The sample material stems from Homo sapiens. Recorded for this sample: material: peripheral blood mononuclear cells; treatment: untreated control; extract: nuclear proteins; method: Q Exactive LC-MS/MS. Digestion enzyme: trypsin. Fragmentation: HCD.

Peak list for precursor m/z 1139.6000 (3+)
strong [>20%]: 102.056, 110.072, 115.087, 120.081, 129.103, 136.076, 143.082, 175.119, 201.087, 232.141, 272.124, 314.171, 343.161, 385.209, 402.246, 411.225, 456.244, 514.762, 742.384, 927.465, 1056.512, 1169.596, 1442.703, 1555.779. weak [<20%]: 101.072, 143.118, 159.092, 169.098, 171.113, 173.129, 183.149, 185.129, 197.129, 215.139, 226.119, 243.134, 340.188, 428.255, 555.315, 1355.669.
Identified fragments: 175.119 y1; 232.141 y2; 402.246 y4; 742.384 y7; 927.465 y9; 1056.512 y10; 1169.596 y11; 1355.669 y12; 1442.703 y13; 1555.779 y14; 143.082 b2; 272.124 b3; 385.209 b4; 456.244 b5; 555.315 b6; 115.087 a2; 143.118 int. AV-CO; 171.113 int. AV; 185.129 int. LA; 201.087 int. AE; 215.139 int. EL-CO; 226.119 int. QP; 243.134 int. EL; 314.171 int. AEL; 343.161 int. NEV; 101.072 immonium Q; 102.056 immonium E; 159.092 immonium W
Candidates, best first:
* AAELAVQNEVGLVDNPLKISWLEGQPQDAVGR | highly likely, 90%
Mods: none | Chemical formula: C150H242N42O49 | Calculated mass: 3415.7736 Da | Organism: Homo sapiens